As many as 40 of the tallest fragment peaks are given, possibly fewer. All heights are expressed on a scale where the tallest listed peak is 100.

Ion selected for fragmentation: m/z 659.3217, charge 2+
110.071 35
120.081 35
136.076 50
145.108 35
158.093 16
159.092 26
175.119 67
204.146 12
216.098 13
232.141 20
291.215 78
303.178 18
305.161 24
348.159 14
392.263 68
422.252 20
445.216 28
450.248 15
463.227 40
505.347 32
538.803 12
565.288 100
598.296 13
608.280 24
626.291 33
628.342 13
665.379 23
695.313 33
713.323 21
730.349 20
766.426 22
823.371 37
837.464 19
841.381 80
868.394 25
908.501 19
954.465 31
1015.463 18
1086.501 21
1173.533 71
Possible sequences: {"(+144.10)-SAFTSDGWFR": "99%"}
Molecular formula: C58[13C]3H84N15[15N]O17; Theoretical neutral mass: 1316.6271 Da; Precursor error: +1.3 ppm; Bond coverage: 5 of 9; Organism: Mus musculus; Neutral mass: 1316.629 Da; Residues whose order the peaks leave open: T4-D6, G7-F9
Fragment annotation:
m/z 120.08: immonium F
m/z 145.11: tag ion
m/z 158.09: y1-NH3
m/z 159.09: immonium W
m/z 175.12: y1
m/z 204.15: a1
m/z 232.14: b1
m/z 303.18: b2
m/z 305.16: y2-NH3
m/z 422.25: a3
m/z 450.25: b3
m/z 565.29: y4
m/z 868.39: y7
m/z 1015.46: y8
m/z 1086.50: y9

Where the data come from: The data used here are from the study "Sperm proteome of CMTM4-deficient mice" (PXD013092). Material from Mus musculus was analysed. Protein digestion was performed with trypsin. The measurements were made on Q Exactive.